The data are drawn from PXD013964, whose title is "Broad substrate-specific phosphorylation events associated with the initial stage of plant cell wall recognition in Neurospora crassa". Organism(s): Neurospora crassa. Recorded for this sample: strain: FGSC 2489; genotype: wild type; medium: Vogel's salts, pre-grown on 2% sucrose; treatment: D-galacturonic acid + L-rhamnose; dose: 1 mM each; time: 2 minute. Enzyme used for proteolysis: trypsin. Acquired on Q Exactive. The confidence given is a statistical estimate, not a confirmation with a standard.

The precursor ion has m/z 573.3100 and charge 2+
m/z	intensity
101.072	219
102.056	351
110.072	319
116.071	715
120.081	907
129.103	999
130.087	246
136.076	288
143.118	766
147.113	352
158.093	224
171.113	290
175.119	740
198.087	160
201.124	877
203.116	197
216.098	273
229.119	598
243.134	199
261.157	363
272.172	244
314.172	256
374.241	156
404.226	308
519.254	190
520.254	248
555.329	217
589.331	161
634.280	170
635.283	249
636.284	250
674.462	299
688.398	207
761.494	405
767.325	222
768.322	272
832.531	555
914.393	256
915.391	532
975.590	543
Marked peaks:
- 101.072: a1
- 102.056: immonium E
- 129.103: y1-H2O
- 130.087: y1-NH3
- 147.113: y1
- 198.087: b2-H2O
- 216.098: b2
- 261.157: y3
- 374.241: y4
- 589.331: y6
- 688.398: y7
Assignment: QSLEVNTLGGK
Chance of being right: 0.90
Runners-up: none
PTMs: none | Precursor mass error: -2.9 ppm | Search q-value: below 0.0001 | Organism: Neurospora crassa | Precursor neutral mass: 1144.605 Da